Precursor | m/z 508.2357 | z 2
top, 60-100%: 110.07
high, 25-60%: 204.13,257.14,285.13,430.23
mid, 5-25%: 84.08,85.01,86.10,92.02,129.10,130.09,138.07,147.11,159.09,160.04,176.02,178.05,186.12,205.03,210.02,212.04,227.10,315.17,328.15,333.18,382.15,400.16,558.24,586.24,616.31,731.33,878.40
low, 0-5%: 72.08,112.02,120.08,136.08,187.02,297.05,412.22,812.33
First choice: HFDWPEGK
Confidence: 0.99
Modifications: none
Elemental formula: C48H62N12O13
Precursor error: +0.9 ppm
Intensity explained: 79%
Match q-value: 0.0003
Residues whose order the peaks leave open: none
Interpreted peaks: y1 = 147.11, y2 = 204.13, y3 = 333.18, y4 = 430.23, y5 = 616.31, y6 = 731.33, y7 = 878.40, b2 = 285.13, b3 = 400.16, b4 = 586.24, b6 = 812.33, y1-H2O = 129.10, y1-NH3 = 130.09, y2-H2O = 186.12, y3-H2O = 315.17, y4-H2O = 412.22, b3-H2O = 382.15, a2 = 257.14, a4 = 558.24, int PE = 227.10, immonium K-NH3 = 84.08, immonium H = 110.07, immonium F = 120.08, immonium W = 159.09

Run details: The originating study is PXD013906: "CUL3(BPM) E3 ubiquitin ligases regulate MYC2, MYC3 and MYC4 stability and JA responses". The sample was sourced from Arabidopsis thaliana. Experimental condition: material: seedlings; genotype: 35S:GFP-BPM6 overexpression; extract: co-immunoprecipitation. Digestion was done with trypsin. Instrument used: Q Exactive.